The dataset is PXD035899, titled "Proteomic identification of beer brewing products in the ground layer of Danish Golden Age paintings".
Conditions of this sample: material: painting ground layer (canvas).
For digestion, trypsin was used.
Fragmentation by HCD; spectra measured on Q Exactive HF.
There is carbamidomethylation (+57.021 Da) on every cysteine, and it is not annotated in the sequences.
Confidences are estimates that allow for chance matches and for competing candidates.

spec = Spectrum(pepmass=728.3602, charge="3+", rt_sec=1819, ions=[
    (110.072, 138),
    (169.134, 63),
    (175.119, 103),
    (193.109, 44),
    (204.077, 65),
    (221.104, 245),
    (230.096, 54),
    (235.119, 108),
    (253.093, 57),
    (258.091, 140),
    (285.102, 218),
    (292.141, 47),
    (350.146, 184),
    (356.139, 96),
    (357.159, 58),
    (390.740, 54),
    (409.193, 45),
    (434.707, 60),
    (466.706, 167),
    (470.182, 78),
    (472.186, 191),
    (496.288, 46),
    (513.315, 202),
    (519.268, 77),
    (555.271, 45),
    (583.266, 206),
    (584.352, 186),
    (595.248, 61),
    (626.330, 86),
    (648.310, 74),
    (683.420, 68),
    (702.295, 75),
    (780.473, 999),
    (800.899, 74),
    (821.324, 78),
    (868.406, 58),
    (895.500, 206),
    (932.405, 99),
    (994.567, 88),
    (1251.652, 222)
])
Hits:
1. M(ox)HANLPHDPCVDPVAPLQR: 99%
Modifications: oxidation on M1 | Chemical formula: C93H147N29O28S2 | Precursor error: +8.1 ppm | Matched intensity: 93% | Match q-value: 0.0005 | Order taken from the database: M1-H2, P6-H7, P9-C10, P16-Q18
Assignments: 175.119 = y(1), 513.315 = y(4), 584.352 = y(5), 683.420 = y(6), 780.473 = y(7), 390.740 = y(7)++, 895.500 = y(8), 994.567 = y(9), 1251.652 = y(11), 626.330 = y(11)++, 800.899 = y(14)++, 285.102 = b(2), 356.139 = b(3), 470.182 = b(4), 583.266 = b(5), 409.193 = b(7)++, 932.405 = b(8), 466.706 = b(8)++, 595.248 = b(10)++, 702.295 = b(12)++, 496.288 = y(4)-NH3, 221.104 = b(2)-CH4SO, 292.141 = b(3)-CH4SO, 519.268 = b(5)-CH4SO, 868.406 = b(8)-CH4SO, 555.271 = a(5), 230.096 = PC-CO internal, 235.119 = PH internal, 253.093 = HD internal, 258.091 = PC internal, 350.146 = PHD internal, 357.159 = PCV internal, 472.186 = DPCV internal, 110.072 = H immonium